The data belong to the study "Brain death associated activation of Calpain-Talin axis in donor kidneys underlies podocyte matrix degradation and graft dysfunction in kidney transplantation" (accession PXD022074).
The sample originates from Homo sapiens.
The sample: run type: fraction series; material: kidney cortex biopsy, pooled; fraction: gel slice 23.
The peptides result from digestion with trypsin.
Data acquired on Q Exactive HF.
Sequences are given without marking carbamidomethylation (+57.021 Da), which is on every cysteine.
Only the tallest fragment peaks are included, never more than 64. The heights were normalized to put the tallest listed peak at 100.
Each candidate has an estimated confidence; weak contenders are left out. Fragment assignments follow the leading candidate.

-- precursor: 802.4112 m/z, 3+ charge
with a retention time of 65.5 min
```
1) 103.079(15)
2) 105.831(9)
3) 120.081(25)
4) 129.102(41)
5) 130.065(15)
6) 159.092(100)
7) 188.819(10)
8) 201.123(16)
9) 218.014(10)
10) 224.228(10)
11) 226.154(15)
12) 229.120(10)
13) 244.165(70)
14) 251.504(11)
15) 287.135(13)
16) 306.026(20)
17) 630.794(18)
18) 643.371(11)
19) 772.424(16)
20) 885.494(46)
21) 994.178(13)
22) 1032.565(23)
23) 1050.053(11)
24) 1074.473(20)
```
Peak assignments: 244.17 (y2) | 643.37 (y6) | 772.42 (y7) | 885.49 (y8) | 1032.57 (y9) | 229.12 (b2) | 1074.47 (b9) | 630.79 (b10 2+) | 129.10 (y1-H2O) | 226.15 (y2-H2O) | 201.12 (a2) | 287.14 (internal TGQ) | 120.08 (imm. F) | 159.09 (imm. W)
Peptide call: VESEKCNNLWLFLETGQLPK
Probability correct: 0.90
Other candidates: nothing close
Chemical formula: C108H169N27O33S
Theoretical neutral mass: 2404.2097 Da
Share of listed intensity explained: 77%
Backbone bonds with an ion: 8 of 19
Species: Homo sapiens
Order not shown by the fragments: V1-E2, S3-L9, T15-L18, P19-K20